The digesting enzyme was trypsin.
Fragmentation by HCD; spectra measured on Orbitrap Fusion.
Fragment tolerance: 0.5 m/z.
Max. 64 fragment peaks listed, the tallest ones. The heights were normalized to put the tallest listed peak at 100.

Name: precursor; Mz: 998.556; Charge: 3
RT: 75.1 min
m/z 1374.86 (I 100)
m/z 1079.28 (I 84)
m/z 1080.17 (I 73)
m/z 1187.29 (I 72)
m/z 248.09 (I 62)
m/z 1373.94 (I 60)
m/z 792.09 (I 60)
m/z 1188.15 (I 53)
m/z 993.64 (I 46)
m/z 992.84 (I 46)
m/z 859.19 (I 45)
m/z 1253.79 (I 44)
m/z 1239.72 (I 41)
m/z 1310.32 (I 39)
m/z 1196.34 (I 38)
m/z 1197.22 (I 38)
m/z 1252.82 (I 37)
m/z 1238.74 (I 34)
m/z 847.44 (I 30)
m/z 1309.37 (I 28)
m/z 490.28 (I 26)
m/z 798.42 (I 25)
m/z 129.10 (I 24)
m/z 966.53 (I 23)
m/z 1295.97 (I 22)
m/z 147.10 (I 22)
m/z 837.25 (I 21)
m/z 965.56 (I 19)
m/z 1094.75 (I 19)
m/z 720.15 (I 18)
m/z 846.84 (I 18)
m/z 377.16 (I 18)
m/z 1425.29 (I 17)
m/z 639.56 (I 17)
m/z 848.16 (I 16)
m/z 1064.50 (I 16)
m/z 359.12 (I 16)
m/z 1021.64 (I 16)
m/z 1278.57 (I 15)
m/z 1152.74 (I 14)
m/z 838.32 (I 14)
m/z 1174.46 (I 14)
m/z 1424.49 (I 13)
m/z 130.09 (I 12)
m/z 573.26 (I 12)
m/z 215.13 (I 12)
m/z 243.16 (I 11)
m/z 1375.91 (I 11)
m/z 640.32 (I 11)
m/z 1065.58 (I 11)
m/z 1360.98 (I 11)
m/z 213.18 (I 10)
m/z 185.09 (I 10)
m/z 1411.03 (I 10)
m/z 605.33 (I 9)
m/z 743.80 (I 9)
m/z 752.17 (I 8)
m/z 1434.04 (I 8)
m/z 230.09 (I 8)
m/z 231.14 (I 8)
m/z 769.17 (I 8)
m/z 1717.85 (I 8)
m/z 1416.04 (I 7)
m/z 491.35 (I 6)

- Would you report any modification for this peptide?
  Modifications to report: none.

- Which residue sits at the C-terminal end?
  K, that is, lysine.

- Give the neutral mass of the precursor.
  2992.646 Da, from (m/z − 1.00728) × 3.

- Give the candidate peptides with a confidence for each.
  1. VLKDLPRIEGRPGATLPPMDFSILETK: high, 99%

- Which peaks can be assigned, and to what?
  1374.86 is b12, 1079.28 is b20^2, 1187.29 is b22-H2O^2, 248.09 is y2, 1373.94 is b25^2, 992.84 is parent-H2O^3, 859.19 is y16^2 or b16^2, 1196.34 is b22^2, 1252.82 is b23^2, 1309.37 is b24^2, 490.28 is y4, 129.10 is y1-H2O, 147.10 is y1, 837.25 is y7, 965.56 is y18^2, 846.84 is y23^3, 377.16 is y3, 639.56 is b11^2 or y11^2, 1064.50 is b9, 359.12 is y3-H2O, 1152.74 is b21^2, 838.32 is y7+i, 1424.49 is b26^2, 573.26 is b16^3, 1375.91 is b12+i, 1065.58 is b9+i, 213.18 is b2, 185.09 is a2, 752.17 is b14^2, 230.09 is y2-H2O, 769.17 is b21^3, 491.35 is y4+i

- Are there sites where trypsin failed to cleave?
  2 left uncut: after K3 and R7.

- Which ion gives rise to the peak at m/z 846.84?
  At m/z 846.84: y23^3, corresponding to the last 23 residues (LPRIEGRPGATLPPMDFSILETK), charge 3+.

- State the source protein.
  Pyruvate carboxylase (LOC108715122, A0A1L8GCZ4), residues 967 to 993.

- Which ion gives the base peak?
  m/z 1374.86 is identified as b12, representing the first 12 residues (VLKDLPRIEGRP), charge 1+.